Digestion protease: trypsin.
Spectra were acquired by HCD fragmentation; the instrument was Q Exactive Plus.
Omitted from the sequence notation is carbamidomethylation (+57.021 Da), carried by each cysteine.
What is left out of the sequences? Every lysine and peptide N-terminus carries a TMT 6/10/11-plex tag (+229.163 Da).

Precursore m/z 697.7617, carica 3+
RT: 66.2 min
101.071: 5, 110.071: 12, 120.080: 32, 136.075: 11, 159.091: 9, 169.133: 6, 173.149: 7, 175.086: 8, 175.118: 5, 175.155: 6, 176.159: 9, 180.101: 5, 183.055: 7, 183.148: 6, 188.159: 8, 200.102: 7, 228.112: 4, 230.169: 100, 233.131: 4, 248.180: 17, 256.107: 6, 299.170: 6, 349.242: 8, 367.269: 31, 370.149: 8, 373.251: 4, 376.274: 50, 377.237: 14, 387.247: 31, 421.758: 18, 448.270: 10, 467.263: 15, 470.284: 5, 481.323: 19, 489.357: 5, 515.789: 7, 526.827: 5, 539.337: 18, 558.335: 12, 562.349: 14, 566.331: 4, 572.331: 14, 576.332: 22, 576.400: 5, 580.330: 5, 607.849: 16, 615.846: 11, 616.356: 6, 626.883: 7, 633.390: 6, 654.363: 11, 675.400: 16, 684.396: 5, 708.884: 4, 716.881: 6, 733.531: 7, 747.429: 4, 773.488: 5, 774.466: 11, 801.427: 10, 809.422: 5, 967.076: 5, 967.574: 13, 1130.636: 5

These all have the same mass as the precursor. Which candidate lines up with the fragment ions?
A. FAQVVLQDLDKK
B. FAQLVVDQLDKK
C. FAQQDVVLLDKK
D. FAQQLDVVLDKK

A (FAQVVLQDLDKK). Matched b and y ion counts: 10 for A, 8 for B, 8 for C and 8 for D.

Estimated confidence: 99%
Labelled peaks:
376.27	y1
733.53	y2
367.27	y2^2
481.32	y4^2
377.24	b1
448.27	b2
576.33	b3
675.40	b4
774.47	b5
1130.64	b8
349.24	a1
299.17	AQV internal
101.07	Q immonium
120.08	F immonium
230.17	tag ion